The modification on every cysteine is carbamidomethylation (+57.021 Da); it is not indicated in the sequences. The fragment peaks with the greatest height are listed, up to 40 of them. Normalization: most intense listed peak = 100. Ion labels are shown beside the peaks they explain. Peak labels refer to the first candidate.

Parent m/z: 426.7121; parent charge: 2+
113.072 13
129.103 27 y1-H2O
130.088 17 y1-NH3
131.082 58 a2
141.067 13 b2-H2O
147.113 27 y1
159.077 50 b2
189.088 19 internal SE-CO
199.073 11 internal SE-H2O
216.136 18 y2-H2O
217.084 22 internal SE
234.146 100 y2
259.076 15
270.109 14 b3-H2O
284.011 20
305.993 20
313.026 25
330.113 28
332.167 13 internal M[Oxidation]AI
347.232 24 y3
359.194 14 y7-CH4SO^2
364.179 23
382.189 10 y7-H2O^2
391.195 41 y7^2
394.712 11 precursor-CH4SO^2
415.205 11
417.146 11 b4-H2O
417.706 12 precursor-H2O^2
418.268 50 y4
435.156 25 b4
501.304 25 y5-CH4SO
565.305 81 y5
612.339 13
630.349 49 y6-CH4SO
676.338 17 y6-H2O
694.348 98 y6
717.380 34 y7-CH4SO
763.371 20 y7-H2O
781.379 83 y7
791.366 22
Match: ASEM[Oxidation]AISK
Confidence: confident, 99%
Competing matches: -
Molecular formula: C34H61N9O14S
Calculated mass: 851.4059 Da
Precursor error: +4.4 ppm
Share of listed intensity explained: 84%
Cleavages seen: 7 of 7
Protein: Dual specificity protein phosphatase 6 (DUSP6, Q16828)
Position in protein: 11-18
Order taken from the database: none

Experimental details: Taxonomy: Homo sapiens. MS/MS fragmentation: HCD.